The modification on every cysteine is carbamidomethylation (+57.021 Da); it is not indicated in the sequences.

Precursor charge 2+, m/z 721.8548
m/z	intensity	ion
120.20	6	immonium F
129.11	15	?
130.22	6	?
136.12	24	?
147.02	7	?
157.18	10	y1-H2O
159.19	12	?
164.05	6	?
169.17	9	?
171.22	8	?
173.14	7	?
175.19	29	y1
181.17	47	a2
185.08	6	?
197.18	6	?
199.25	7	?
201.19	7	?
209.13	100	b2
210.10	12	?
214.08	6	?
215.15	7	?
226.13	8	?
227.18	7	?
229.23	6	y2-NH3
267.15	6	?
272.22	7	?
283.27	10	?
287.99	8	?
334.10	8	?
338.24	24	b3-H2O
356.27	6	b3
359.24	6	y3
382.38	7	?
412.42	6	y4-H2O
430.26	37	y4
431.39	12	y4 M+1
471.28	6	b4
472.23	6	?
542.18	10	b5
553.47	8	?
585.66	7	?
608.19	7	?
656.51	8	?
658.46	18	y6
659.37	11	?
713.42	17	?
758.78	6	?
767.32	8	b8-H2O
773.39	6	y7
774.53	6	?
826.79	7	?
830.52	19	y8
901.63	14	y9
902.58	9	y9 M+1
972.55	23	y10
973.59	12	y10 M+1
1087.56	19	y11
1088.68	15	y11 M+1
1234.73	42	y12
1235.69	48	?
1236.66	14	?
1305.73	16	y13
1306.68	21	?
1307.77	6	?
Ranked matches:
  HAFDAAGDLDALAR (prob. 99%)
Modified residues: none | Precursor error: +0.0 ppm | Matched intensity: 57% | From protein: Phenylalanine--tRNA ligase alpha subunit (pheS, I7FN65) | Species: Mycolicibacterium smegmatis | Measured neutral mass: 1441.695 Da

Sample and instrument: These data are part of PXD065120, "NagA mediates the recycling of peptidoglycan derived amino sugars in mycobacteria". organism=Mycolicibacterium smegmatis. Recorded for this sample: material: whole cells; medium: Middlebrook 7H9; time: mid-exponential phase (OD600 0.8); genotype: wild type. Proteolysis was carried out with trypsin. The spectra were recorded on Orbitrap Fusion. Expect fragment mass errors of up to 0.5 m/z.